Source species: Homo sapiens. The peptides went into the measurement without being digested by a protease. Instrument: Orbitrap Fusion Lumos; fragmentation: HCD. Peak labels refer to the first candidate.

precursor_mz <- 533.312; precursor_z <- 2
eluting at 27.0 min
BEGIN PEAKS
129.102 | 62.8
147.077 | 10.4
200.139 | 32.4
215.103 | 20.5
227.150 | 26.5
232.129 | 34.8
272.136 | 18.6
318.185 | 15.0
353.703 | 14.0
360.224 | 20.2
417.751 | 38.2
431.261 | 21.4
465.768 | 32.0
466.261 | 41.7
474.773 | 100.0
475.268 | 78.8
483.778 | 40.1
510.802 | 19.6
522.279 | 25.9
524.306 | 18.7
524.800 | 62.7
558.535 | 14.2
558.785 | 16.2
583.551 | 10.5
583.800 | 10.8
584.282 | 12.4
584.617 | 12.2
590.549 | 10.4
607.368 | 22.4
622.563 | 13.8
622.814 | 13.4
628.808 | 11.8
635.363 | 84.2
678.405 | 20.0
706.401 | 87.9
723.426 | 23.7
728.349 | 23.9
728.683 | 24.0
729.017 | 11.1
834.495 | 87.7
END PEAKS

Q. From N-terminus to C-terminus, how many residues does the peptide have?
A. It contains 9 residues.

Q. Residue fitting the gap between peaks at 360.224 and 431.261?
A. The gap equals 71.037 and corresponds to alanine (A), which has a residue mass of 71.037.

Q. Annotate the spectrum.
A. 474.773 b8^2 | 706.401 b6 | 834.495 b7 | 635.363 b5 | 524.800 prec-NH3^2 | 466.261 b8-NH3^2 | 417.751 b7^2 | 232.129 y2 | 200.139 internal-AK | 465.768 b8-H2O^2 | 522.279 b4 | 607.368 a5 | 431.261 y4 | 215.103 y2-NH3 | 360.224 y3 | 678.405 a6 | 524.306 prec-H2O^2 | 272.136 b2 | 318.185 b5^2 | 353.703 b6^2

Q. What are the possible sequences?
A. RDHLIAKNV [very high]

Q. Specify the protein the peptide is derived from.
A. Signal recognition particle receptor subunit alpha (SRPRA, P08240), residues 346 to 354.

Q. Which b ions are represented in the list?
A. b2, b4, b5, b6, b7 and b8.

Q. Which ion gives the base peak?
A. m/z 474.773 is labelled b8^2, which refers to the first 8 residues (RDHLIAKN), charge 2+.

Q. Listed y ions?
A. y2, y3 and y4.